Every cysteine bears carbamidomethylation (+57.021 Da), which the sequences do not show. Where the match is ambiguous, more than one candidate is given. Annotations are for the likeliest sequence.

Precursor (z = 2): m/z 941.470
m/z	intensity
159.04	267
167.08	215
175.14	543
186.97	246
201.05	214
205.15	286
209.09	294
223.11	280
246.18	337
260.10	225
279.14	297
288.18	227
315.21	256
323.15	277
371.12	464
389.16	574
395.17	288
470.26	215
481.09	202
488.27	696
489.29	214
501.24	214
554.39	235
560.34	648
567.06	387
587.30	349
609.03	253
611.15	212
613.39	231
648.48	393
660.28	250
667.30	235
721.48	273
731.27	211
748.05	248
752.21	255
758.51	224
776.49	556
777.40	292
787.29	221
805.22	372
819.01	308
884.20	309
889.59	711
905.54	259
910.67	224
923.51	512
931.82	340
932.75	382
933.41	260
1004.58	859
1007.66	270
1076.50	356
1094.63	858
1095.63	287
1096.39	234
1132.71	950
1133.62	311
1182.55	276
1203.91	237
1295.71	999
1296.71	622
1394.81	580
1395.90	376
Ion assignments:
mz,ion
175.14,y(1) +R
395.17,y(3) +GY
776.49,y(7)
889.59,y(8) +L
1004.58,y(9) +D
1132.71,y(10) +K
567.06,y(10)(2+)
1295.71,y(11) +Y
648.48,y(11)(2+)
1394.81,y(12) +V
884.20,y(16)(2+)
260.10,b(3) +DGS
389.16,b(4) +E
488.27,b(5) +V
587.30,b(6) +V
758.51,y(7)-18
371.12,b(4)-18
470.26,b(5)-18
932.75,p-18(2+)
489.29,b(5) 13C
777.40,y(7) 13C
1133.62,y(10) 13C
1296.71,y(11) 13C
1395.90,y(12) 13C
First choice: DGSEVVYKDLGPQVGYR (99%)
PTMs: none; Explained intensity: 50%; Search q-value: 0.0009; Protein match: Putative enoyl-CoA reductase (ENCR, Q57ZC7); Organism: Trypanosoma brucei; Residues whose order the peaks leave open: G2-S3, G11-V14, G15-Y16

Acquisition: Taxon: Trypanosoma brucei. Experimental condition: strain: procyclic form 29-13; material: mitochondrial extract; extract: streptavidin pulldown of biotinylated proteins; genotype: RESC6-TurboID, RESC14 RNAi. The enzyme used for digestion was trypsin. Fragmentation was carried out by HCD, with Orbitrap Fusion Lumos as the instrument. Fragment tolerance: 0.5 m/z.